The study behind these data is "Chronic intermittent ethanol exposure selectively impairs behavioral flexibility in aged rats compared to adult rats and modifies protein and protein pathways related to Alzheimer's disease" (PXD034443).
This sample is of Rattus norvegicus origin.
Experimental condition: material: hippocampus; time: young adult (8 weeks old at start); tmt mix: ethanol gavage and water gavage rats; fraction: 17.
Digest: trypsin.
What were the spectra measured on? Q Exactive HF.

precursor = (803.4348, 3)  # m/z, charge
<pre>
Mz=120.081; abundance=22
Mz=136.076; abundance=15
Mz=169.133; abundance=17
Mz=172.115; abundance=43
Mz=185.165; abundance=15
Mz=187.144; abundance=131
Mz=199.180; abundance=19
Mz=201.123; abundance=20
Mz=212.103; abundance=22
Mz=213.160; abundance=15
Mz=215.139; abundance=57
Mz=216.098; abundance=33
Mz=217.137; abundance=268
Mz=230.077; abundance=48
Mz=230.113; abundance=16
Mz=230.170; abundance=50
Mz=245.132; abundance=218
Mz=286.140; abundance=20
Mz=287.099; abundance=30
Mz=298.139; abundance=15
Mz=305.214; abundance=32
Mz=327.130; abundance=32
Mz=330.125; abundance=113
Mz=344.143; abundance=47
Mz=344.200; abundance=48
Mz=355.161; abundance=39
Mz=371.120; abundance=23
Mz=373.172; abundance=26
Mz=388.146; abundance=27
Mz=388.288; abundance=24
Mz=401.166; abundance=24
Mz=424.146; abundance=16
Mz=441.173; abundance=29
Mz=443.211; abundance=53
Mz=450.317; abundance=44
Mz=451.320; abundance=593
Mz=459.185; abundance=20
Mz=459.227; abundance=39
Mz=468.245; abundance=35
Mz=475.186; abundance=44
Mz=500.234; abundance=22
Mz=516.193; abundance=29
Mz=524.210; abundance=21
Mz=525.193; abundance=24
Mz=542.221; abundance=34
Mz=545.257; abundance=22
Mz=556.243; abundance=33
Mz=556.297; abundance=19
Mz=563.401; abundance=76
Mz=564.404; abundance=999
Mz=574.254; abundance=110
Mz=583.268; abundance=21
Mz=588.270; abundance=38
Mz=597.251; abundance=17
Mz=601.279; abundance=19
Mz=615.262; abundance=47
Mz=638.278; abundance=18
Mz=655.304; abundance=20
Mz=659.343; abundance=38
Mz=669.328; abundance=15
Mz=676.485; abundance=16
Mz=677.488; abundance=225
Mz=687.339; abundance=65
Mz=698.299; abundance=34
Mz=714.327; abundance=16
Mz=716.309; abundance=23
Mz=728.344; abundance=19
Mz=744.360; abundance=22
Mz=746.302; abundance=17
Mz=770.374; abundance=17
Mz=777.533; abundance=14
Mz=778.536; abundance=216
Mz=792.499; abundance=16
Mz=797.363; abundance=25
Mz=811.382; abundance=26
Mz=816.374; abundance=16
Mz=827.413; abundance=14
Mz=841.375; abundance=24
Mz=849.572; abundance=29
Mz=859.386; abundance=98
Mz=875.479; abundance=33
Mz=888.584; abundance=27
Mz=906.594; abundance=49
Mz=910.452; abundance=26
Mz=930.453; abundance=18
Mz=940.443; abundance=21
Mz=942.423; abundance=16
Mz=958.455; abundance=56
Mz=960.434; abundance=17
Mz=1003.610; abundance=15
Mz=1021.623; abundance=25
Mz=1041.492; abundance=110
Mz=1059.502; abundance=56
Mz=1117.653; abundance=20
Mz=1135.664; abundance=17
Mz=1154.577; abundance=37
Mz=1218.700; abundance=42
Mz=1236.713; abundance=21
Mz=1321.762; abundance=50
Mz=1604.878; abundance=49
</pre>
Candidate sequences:
#1 MLVDDIGDVTITNDGATILK[TMTpro] | very strong
Modifications: a TMTpro tag on K20; Theoretical neutral mass: 2407.2841 Da; Intensity explained: 74%; Backbone bonds with an ion: 18 of 19; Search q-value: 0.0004; Measured neutral mass: 2407.283 Da; Residues whose order the peaks leave open: M1-L2
Interpreted peaks:
m/z 451.32: y1+
m/z 564.40: y2+
m/z 677.49: y3+
m/z 778.54: y4+
m/z 849.57: y5+
m/z 906.59: y6+
m/z 1021.62: y7+
m/z 1135.66: y8+
m/z 1236.71: y9+
m/z 245.13: b2+
m/z 344.20: b3+
m/z 459.23: b4+
m/z 574.25: b5+
m/z 687.34: b6+
m/z 744.36: b7+
m/z 859.39: b8+
m/z 958.46: b9+
m/z 1059.50: b10+
m/z 888.58: y6-H2O+
m/z 1003.61: y7-H2O+
m/z 1117.65: y8-H2O+
m/z 1218.70: y9-H2O+
m/z 556.24: b5-H2O+
m/z 669.33: b6-H2O+
m/z 841.38: b8-H2O+
m/z 940.44: b9-H2O+
m/z 1041.49: b10-H2O+
m/z 1154.58: b11-H2O+
m/z 217.14: a2+
m/z 659.34: a6+
m/z 930.45: a9+
m/z 185.17: int LV-CO
m/z 187.14: int TI-CO
m/z 201.12: int VT
m/z 212.10: int GAT-H2O
m/z 213.16: int LV
m/z 215.14: int TI
m/z 216.10: int TN
m/z 230.08: int ND
m/z 230.11: int GAT
m/z 286.14: int DIG
m/z 287.10: int NDG
m/z 344.14: int DDI
m/z 373.17: int GDVT
m/z 388.15: int TNDG
m/z 401.17: int DDIG
m/z 443.21: int LVDD
m/z 305.21: tag ion